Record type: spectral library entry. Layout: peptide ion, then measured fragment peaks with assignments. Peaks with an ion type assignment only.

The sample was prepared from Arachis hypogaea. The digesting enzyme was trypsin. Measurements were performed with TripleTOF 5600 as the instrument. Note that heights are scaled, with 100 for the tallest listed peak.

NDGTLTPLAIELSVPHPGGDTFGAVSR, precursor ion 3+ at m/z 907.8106
175.116 / 15 y1;
202.080 / 15 a2;
213.050 / 15 b2-NH3;
230.077 / 82 b2;
262.152 / 8 y2;
270.072 / 10 b3-NH3;
282.181 / 100 internal PLA;
287.099 / 30 b3;
294.181 / 9 internal LTP-H2O;
312.191 / 8 internal LTP;
314.170 / 12 internal AIE;
327.128 / 13 internal PGGD;
370.138 / 60 b4-H2O;
383.230 / 26 internal TPLA;
388.148 / 37 b4;
395.267 / 30 internal PLAI;
483.223 / 15 b5-H2O;
489.274 / 11 y5;
524.311 / 48 internal PLAIE;
584.263 / 9 b6-H2O;
585.262 / 12 b6-NH3;
637.395 / 21 internal PLAIEL;
737.396 / 90 y7;
966.452 / 8 y10;
1046.497 / 8 y11-NH3;
1063.508 / 51 y11;
1200.583 / 16 y12;
1279.621 / 12 y13-H2O;
1297.628 / 14 y13;
1396.716 / 18 y14;
1483.742 / 20 y15;
1725.872 / 9 y17;
2120.146 / 47 y21;
2221.157 / 9 y22
Estimated probability: 99%

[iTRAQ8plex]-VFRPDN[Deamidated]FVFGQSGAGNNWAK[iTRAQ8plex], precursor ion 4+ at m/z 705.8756
304.164 / 11 internal VFG;
451.313 / 100 y1;
522.356 / 77 y2;
690.413 / 15 b3-NH3;
708.429 / 13 y3;
714.382 / 9 b9++;
822.489 / 9 y4;
850.444 / 10 b12++;
869.959 / 11 b13-H2O++;
870.446 / 9 b13-NH3++;
914.469 / 10 b14++;
919.535 / 27 b5;
1034.561 / 95 b6;
1181.615 / 11 b7;
1280.700 / 41 b8;
1484.792 / 24 b10;
1612.819 / 17 b11
Estimated probability: 98%

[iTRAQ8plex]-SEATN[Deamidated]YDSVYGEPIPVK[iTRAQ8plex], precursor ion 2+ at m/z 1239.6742
136.074 / 5 imm(Y);
350.137 / 7 internal YGE;
364.252 / 3 a1;
392.242 / 14 b1;
451.323 / 51 y1;
521.286 / 27 b2;
550.377 / 4 y2;
564.327 / 4 a3;
592.334 / 11 b3;
647.452 / 100 y3;
693.372 / 28 b4;
808.415 / 65 b5;
857.575 / 11 y5;
968.619 / 8 y6-H2O;
971.478 / 12 b6;
986.609 / 5 y6;
1043.658 / 12 y7;
1086.500 / 37 b7;
1155.536 / 6 b8-H2O;
1173.522 / 10 b8;
1206.694 / 7 y8;
1254.581 / 9 b9-H2O;
1392.835 / 22 y10;
1435.674 / 12 b10
Estimated probability: 99%

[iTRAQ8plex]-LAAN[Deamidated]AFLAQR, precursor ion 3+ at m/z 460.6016
258.109 / 18 internal AAN[Deamidated];
305.210 / 40 tag ion;
357.190 / 18 y3-NH3;
374.216 / 50 y3;
390.309 / 14 a1;
418.295 / 100 b1;
487.294 / 35 y4;
489.329 / 72 b2;
532.380 / 6 a3;
560.366 / 16 b3;
634.362 / 29 y5;
675.406 / 65 b4;
705.412 / 14 y6;
746.434 / 19 b5;
820.438 / 15 y7;
891.485 / 10 y8;
893.492 / 6 b6
Estimated probability: 99%

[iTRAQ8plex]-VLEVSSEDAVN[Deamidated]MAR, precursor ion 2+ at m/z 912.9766
305.212 / 18 tag ion;
376.282 / 7 a1;
377.194 / 100 y3;
404.277 / 32 b1;
489.363 / 9 a2;
492.222 / 34 y4;
517.358 / 25 b2;
646.413 / 18 b3;
662.337 / 41 y6;
745.468 / 9 b4;
777.369 / 7 y7;
1080.459 / 12 y10;
1163.614 / 18 b8;
1179.546 / 12 y11;
1333.730 / 13 b10;
1421.654 / 28 y13;
1448.728 / 12 b11
Estimated probability: 99%